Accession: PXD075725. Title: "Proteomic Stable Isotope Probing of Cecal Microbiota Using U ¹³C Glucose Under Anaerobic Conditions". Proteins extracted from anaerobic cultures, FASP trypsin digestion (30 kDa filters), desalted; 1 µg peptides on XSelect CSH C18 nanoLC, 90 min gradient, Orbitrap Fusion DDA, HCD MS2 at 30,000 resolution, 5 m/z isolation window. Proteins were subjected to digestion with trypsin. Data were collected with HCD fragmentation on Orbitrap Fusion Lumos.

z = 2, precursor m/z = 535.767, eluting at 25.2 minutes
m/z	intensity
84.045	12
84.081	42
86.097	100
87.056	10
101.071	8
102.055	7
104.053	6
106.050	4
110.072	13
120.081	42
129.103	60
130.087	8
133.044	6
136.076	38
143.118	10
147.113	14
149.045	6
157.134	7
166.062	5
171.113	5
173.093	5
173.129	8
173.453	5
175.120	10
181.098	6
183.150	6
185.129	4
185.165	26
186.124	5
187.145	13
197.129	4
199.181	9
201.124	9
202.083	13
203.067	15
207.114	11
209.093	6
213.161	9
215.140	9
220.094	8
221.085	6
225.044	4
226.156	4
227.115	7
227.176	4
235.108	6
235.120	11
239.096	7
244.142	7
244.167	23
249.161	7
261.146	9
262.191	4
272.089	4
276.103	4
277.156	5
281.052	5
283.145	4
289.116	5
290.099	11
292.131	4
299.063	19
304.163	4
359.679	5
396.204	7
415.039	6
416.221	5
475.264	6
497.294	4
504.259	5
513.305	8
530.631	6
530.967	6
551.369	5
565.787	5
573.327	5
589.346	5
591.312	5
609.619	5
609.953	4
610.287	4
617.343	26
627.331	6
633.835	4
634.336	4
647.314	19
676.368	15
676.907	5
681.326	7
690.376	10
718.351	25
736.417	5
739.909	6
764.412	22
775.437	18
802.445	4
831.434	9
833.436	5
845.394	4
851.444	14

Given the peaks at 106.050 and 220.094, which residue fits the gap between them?
A gap of 114.044 fits asparagine (N), residue mass 114.043.

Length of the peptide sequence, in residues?
Its length is 9 residues.

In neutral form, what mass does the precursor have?
Computed: 1069.519 Da. Method: (m/z − 1.00728) × 2.

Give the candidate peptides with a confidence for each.
#1 SRPYLFSNS, 99%

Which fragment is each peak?
86.10 immonium L/I | 87.06 immonium N | 106.05 y1 | 120.08 immonium F | 136.08 immonium Y | 202.08 y2-H2O | 203.07 y2-NH3 | 220.09 y2 | 227.12 b2-NH3 | 244.14 b2 | 289.12 y3-H2O | 290.10 y3-NH3 | 504.26 b4 | 589.35 a5 | 617.34 b5 | 736.42 a6 | 764.41 b6 | 833.44 b7-H2O | 851.44 b7

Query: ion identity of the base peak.
m/z 86.097 is assigned as immonium L/I, that is, the immonium ion of leucine or isoleucine.